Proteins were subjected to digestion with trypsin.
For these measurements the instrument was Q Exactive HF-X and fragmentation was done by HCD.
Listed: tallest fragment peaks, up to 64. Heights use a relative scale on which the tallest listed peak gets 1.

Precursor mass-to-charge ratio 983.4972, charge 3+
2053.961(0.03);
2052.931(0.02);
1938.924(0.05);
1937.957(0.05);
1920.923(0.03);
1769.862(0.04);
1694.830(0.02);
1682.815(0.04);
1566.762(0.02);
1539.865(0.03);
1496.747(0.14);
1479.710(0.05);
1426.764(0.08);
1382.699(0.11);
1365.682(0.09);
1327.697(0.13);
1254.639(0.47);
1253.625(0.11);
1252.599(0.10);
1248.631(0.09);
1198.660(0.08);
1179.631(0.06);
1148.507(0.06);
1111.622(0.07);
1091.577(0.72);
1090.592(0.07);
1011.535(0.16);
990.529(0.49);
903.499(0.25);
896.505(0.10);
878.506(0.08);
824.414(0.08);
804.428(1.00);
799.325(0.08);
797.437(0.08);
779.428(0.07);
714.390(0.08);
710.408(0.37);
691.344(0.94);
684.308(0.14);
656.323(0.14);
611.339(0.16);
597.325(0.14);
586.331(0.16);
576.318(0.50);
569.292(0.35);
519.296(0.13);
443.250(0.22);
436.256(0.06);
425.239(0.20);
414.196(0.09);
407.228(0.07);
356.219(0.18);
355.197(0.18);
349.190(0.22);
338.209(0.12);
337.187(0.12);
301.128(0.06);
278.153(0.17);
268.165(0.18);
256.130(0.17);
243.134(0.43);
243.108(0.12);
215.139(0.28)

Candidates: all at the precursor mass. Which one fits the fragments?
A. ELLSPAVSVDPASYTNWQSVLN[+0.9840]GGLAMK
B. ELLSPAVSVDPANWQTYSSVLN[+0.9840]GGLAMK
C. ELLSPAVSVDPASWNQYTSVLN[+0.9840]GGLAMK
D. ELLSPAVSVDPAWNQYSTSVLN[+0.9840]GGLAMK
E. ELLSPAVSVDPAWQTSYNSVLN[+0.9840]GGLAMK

Best fit: C

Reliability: 0.99
Peak assignments: 215.14 (a2); 243.11 (NQ internal); 243.13 (b2); 256.13 (SPA internal); 268.17 (PAV internal); 278.15 (y2); 301.13 (WN internal); 338.21 (b3-H2O); 349.19 (y3); 355.20 (SPAV internal); 356.22 (b3); 425.24 (b4-H2O); 443.25 (b4); 519.30 (y5); 569.29 (PAVSVD internal); 576.32 (y6); 611.34 (b6); 684.31 (PASWNQ internal); 691.34 (y7); 710.41 (b7); 779.43 (b8-H2O); 797.44 (b8); 804.43 (y8); 878.51 (b9-H2O); 896.51 (b9); 903.50 (y9); 990.53 (y10); 1011.54 (b10); 1091.58 (y11); 1179.63 (b12); 1253.63 (y24²⁺); 1254.64 (y12); 1365.68 (y13-NH3); 1382.70 (y13); 1479.71 (y14-NH3); 1496.75 (y14); 1682.82 (y15); 1694.83 (b16); 1769.86 (y16); 1920.92 (y18-NH3); 1937.96 (y18)